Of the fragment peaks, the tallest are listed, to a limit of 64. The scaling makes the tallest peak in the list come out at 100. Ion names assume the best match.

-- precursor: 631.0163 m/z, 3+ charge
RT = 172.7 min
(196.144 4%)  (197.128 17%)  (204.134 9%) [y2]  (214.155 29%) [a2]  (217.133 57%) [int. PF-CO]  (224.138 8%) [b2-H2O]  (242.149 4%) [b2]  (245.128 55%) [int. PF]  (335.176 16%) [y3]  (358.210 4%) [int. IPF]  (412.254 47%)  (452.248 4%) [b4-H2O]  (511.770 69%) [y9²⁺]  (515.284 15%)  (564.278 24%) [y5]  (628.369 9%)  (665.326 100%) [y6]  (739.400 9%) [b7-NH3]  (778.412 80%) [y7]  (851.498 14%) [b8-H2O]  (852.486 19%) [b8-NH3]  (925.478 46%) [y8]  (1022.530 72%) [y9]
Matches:
1. QLIDKTGIPFITTQMGK | almost certain, 99%
Calculated monoisotopic mass: 1890.0285 Da | Bond coverage: 8 of 16 | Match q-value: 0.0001 | Organism: Pseudomonas putida | Observed mass: 1890.027 Da

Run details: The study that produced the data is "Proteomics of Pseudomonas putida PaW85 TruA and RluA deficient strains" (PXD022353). This one is from Pseudomonas putida KT2440. The study asks how loss of the tRNA pseudouridine synthases TruA or RluA changes the proteome of Pseudomonas putida, in relation to an elevated mutation frequency. Wild-type, truA deletion and rluA deletion strains were grown in three independent cultures each to mid-log phase and compared by label-free whole-cell proteomics. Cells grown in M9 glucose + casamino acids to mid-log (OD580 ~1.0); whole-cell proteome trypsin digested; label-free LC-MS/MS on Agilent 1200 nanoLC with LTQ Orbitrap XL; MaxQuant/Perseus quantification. Sample details: strain: PaW85 (KT2440 isogenic); material: whole cells; genotype: wild type; medium: M9 glucose + casamino acids; time: mid-log phase. The protease here was trypsin. Instrument | LTQ Orbitrap XL.